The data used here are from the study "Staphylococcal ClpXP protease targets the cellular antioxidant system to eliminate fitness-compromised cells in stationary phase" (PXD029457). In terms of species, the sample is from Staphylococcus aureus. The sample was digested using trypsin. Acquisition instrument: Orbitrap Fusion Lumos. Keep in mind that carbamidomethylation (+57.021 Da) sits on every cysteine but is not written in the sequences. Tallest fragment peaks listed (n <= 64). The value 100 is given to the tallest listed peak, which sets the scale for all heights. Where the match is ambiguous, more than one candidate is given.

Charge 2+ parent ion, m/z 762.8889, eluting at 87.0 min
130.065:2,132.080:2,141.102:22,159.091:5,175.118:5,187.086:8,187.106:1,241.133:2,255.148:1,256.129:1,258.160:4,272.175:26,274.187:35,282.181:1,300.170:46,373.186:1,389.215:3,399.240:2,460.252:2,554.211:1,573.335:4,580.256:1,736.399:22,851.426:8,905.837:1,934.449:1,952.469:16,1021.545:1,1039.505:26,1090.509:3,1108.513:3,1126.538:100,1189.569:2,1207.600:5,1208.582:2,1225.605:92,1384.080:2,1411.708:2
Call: LWVSSTDYLADVR
Confidence: 99%
Modifications: none; Chemical formula: C69H105N17O22; Theoretical neutral mass: 1523.7620 Da; Explained intensity: 87%; Neutral mass: 1523.763 Da; Order not fixed by the main ion series: L1-W2
Fragment assignments:
130.065:2 = n/a,132.080:2 = n/a,141.102:22 = n/a,159.091:5 = Imm-W,175.118:5 = y1+,187.086:8 = n/a,187.106:1 = internal-VS,241.133:2 = n/a,255.148:1 = n/a,256.129:1 = n/a,258.160:4 = n/a,272.175:26 = a2+,274.187:35 = y2+,282.181:1 = n/a,300.170:46 = b2+,373.186:1 = internal-WVS,389.215:3 = y3+,399.240:2 = b3+,460.252:2 = y4+,554.211:1 = n/a,573.335:4 = y5+,580.256:1 = n/a,736.399:22 = y6+,851.426:8 = y7+,905.837:1 = n/a,934.449:1 = n/a,952.469:16 = y8+,1021.545:1 = n/a,1039.505:26 = y9+,1090.509:3 = n/a,1108.513:3 = n/a,1126.538:100 = y10+,1189.569:2 = n/a,1207.600:5 = y11-H2O+,1208.582:2 = y11-NH3+,1225.605:92 = y11+,1384.080:2 = n/a,1411.708:2 = n/a